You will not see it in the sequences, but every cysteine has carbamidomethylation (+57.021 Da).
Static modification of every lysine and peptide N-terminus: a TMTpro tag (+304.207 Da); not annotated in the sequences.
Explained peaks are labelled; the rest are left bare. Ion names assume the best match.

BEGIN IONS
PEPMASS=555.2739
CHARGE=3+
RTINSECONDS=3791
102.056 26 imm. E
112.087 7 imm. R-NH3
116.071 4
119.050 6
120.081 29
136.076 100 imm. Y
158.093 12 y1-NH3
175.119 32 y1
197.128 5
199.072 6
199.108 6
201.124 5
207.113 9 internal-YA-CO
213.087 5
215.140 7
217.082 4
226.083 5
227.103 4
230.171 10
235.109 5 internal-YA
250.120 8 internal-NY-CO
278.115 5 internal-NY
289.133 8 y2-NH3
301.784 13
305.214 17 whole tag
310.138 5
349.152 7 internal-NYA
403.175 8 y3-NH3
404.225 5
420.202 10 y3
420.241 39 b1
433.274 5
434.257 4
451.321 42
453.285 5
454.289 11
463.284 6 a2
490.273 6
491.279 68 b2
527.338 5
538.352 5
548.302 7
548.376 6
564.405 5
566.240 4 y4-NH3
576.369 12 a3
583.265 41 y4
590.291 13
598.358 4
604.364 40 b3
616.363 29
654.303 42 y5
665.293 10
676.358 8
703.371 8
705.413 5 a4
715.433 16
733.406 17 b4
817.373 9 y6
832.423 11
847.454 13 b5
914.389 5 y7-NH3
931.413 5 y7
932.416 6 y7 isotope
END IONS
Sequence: N(+0.98)ALENYAYNMR
Certainty: 0.99
Chemical formula: C66[13C]7H111N17[15N]2O23S
Calculated mass: 1662.7996 Da
Intensity explained: 64%
Bond coverage: 9 of 10
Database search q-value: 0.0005
Measured neutral mass: 1662.800 Da
Order not fixed by the main ion series: N9-M10

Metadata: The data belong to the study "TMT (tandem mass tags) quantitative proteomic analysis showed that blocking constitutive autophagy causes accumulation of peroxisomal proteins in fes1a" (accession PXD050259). Biological source: Arabidopsis thaliana. Experimental condition: material: seedlings; medium: MS solid medium. Proteins were cut into peptides with trypsin. For these measurements the instrument was Q Exactive HF and fragmentation was done by HCD.